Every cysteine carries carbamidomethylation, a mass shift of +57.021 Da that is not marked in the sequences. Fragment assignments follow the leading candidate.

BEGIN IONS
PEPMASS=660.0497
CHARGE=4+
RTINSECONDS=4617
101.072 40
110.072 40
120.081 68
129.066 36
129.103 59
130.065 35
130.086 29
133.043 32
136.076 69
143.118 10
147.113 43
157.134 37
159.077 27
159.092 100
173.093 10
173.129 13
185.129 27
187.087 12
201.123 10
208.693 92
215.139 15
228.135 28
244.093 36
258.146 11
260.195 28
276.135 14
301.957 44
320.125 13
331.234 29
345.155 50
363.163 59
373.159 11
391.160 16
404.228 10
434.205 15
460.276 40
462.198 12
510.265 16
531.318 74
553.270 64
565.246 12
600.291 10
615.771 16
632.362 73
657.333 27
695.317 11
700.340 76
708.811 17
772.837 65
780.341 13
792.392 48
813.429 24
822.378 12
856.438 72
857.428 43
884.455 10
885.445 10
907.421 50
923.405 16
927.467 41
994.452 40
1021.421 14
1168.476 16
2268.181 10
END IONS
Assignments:
147.113  y1+ +K
260.195  y2+ +L
331.234  y3+ +A
460.276  y4+ +E
531.318  y5+ +A
632.362  y6+ +T
792.392  y7+ +C
907.421  y8+ +D
994.452  y9+ +S
129.066  b2+ +GA
615.771  b11++
708.811  b12++ +W
772.837  b13++ +Q
822.378  b14++ +V
923.405  b16++ +SD
129.103  y1-H2O+
130.086  y1-NH3+
101.072  a2+
157.134  internal AL-CO
173.093  internal TA
185.129  internal AL
228.135  internal QV
110.072  immonium H
120.081  immonium F
133.043  immonium C(cam)
159.092  immonium W
Hits: {"GAWTFSDRDHGWQVSDCTAEALK": "high"}
Modifications: only the fixed ones
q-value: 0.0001
Measured neutral mass: 2636.170 Da
Order not shown by the fragments: G1-A2, W3-G11

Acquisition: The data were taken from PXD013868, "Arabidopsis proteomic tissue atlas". The specimen is from Arabidopsis thaliana. Atlas of the proteome and phosphoproteome of 30 tissues of Arabidopsis thaliana Col-0, with protein complex profiling by size-exclusion chromatography in leaf, flower and root, and a seed protein chase experiment with cycloheximide or MG132 over 8 to 24 h. Each sample was deeply fractionated offline, so runs are fractions of samples. Recorded for this sample: strain: Columbia-0; genotype: wild type. Protease used: trypsin. The measurements used Q Exactive HF as the mass spectrometer and HCD for fragmentation.